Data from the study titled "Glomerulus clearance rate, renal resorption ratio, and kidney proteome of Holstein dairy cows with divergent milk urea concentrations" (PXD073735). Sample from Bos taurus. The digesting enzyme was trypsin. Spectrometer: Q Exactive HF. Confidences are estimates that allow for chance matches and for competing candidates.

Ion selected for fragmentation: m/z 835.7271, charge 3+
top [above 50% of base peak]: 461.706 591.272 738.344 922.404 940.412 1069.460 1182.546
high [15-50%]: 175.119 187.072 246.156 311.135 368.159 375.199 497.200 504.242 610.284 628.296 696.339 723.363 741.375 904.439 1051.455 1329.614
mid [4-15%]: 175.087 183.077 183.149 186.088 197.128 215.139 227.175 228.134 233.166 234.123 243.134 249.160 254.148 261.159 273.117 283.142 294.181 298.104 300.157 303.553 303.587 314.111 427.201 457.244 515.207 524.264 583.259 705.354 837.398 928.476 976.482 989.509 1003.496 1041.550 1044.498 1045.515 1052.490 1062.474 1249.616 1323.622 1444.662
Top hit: EAQGEILYSANFLEW[+15.9949]FSEEAR - 0.90
Mods: oxidation on W15; Precursor mass error: +3.9 ppm; Cleavages seen: 14 of 20; Organism: Bos taurus; Observed mass: 2504.159 Da
Matched peaks:
y(8) 1069.460
y(6) 738.344
y(5) 591.272
y(7) 940.412
y(9) 1182.546
y(7)-H2O 922.404
y(7)-H2O 2+ 461.706
b(3)-H2O 311.135
y(1) 175.119
y(2) 246.156
b(5)-H2O 497.200
y(8)-H2O 1051.455
b(6)-H2O 610.284
y(10) 1329.614
y(3) 375.199
y(4) 504.242
b(7) 741.375
b(7)-H2O 723.363
b(8) 904.439
int. GE 187.072
b(6) 628.296
b(4)-H2O 368.159
int. QG 186.088
b(10)-H2O 1044.498
int. GEI 300.157
b(5) 515.207
int. FL 261.159
int. EI-CO 215.139
b(2)-H2O 183.077
int. EI 243.134
int. FL-CO 233.166
y(9)-NH3 2+ 583.259
int. SAN 273.117
b(12) 1323.622
int. IL 227.175